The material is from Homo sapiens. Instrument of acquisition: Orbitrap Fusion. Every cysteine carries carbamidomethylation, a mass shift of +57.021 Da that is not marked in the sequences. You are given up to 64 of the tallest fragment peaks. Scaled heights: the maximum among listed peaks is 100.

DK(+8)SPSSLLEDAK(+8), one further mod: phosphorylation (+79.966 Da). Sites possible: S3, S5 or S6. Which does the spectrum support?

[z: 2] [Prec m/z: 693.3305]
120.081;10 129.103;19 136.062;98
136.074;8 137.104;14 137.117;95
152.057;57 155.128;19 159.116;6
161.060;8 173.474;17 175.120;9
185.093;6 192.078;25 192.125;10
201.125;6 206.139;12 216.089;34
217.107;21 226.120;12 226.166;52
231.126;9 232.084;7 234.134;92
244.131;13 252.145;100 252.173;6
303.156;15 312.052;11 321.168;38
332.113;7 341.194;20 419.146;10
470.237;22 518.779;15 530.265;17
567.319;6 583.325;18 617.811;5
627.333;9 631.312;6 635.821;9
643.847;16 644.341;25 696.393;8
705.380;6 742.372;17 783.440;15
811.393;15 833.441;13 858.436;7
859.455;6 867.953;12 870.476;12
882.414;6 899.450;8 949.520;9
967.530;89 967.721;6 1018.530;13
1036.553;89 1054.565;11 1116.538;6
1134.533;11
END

Localization to S3 is in line with b3 at 419.146, y8 at 870.476 and y9 at 967.530; localization to S5 is not. A modification at S3 accounts for y7 at 783.440, y8 at 870.476 and y9 at 967.530, whereas one at S6 does not. The location is S3: DK(+8)S(ph)PSSLLEDAK(+8).

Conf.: 0.99
Assignments: 137.117 [y1-H2O]; 155.128 [y1]; 185.093 [int PS]; 201.125 [int SL]; 226.166 [y2]; 234.134 [b2-H2O]; 252.145 [b2]; 321.168 [b3-H3PO4]; 341.194 [y3]; 419.146 [b3]; 470.237 [y4]; 518.779 [y10-H3PO4++]; 583.325 [y5]; 627.333 [int PSSLLE]; 635.821 [y11++]; 644.341 [parent-H3PO4++]; 705.380 [b7-H3PO4]; 783.440 [y7]; 870.476 [y8]; 949.520 [y9-H2O]; 967.530 [y9]; 1036.553 [y10-H3PO4]; 1134.533 [y10]